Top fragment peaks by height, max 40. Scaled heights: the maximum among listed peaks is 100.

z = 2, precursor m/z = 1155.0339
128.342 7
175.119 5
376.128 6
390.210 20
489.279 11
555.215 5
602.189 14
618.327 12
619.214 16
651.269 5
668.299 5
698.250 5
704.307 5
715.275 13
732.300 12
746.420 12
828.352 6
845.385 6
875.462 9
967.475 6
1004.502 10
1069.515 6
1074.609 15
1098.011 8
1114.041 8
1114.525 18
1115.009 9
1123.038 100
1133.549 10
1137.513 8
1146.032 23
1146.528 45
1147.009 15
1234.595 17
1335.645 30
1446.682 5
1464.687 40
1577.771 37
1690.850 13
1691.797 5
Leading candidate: NGGM(+15.99)NEIIETTEEEKEVSQR [0.99]
PTMs: oxidation on M4
Matched intensity: 83%
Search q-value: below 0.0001
Protein match: ABC transporter ATPase subunit (MMP0272, Q6M0J8)
Position in protein: 210-229
Protein's organism: Methanococcus maripaludis
Measured neutral mass: 2308.053 Da
Fragment matches: precursor-CH4SO++ = 1123.04, precursor-NH3++ = 1146.53, y12 = 1464.69, y13 = 1577.77, y11 = 1335.65, precursor-H2O++ = 1146.03, y3 = 390.21, y10 = 1234.60, b6 = 619.21, b6-NH3 = 602.19, y14 = 1690.85, b7-NH3 = 715.28, b7 = 732.30, y5 = 618.33, y6 = 746.42, y4 = 489.28, y9 = 1133.55, y8 = 1004.50, y7 = 875.46, y19++ = 1098.01, b4 = 376.13, y16++ = 967.48, b8 = 845.39, b8-NH3 = 828.35, b7-CH4SO = 668.30, a7 = 704.31, y1 = 175.12, y12-H2O = 1446.68, b6-CH4SO = 555.22

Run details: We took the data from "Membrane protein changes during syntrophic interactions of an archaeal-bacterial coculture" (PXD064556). The study covers Nitratidesulfovibrio vulgaris str. Hildenborough and Methanococcus maripaludis S2. Proteins were cut into peptides with trypsin. Which instrument and fragmentation? Orbitrap Exploris 480 and HCD.